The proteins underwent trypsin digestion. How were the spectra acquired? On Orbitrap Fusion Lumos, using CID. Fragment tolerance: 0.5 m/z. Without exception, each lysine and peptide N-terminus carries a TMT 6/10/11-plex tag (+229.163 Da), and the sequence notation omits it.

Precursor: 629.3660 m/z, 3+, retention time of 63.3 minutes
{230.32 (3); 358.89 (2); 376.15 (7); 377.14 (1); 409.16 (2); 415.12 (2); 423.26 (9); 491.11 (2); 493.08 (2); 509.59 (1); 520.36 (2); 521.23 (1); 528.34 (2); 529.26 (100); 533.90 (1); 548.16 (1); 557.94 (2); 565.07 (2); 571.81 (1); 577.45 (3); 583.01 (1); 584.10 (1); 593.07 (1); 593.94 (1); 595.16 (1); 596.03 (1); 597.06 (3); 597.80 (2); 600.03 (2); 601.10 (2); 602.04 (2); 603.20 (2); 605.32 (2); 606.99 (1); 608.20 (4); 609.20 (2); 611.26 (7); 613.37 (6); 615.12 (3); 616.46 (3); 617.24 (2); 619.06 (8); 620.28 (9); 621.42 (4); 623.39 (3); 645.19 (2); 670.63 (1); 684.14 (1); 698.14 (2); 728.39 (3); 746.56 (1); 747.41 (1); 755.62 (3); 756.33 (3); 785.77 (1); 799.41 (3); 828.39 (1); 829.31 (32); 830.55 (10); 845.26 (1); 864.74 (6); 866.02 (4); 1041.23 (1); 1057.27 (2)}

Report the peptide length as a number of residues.
Residues: 10.

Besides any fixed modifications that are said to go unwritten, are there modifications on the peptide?
Negative.

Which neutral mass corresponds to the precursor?
(m/z − 1.00728) × 3 = 1885.076 Da.

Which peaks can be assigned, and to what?
* 529.26 = b5^2
* 829.31 = y5
* 423.26 = b3^2
* 619.06 = y3
* 376.15 = y1
* 623.39 = prec-18^3
* 491.11 = y2
* 377.14 = y1 M+1

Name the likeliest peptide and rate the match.
KEEPDPLQDK 0.99